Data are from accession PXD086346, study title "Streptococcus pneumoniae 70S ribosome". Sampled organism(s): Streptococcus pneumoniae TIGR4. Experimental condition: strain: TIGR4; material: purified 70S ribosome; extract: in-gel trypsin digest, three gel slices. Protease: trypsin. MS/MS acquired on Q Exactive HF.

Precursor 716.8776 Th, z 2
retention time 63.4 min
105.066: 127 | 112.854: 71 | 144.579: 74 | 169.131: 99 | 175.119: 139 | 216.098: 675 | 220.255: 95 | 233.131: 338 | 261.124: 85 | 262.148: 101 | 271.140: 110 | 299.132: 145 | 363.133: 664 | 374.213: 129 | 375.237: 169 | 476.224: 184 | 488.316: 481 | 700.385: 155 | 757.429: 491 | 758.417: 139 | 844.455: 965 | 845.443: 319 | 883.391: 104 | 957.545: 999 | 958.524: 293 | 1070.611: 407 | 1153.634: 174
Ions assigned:
y1 175.119
y2 262.148
y3 375.237
y4 488.316
y6 700.385
y7 757.429
y8 844.455
y9 957.545
y10 1070.611
b2 216.098
b3 363.133
b4 476.224
int. M[Oxidation]IL 374.213
Hits:
- SQM[Oxidation]ILSGPDILSR | 99%
Modified residues: oxidation on M3 | Elemental formula: C60H105N17O21S | Theoretical neutral mass: 1431.7392 Da | Explained intensity: 72%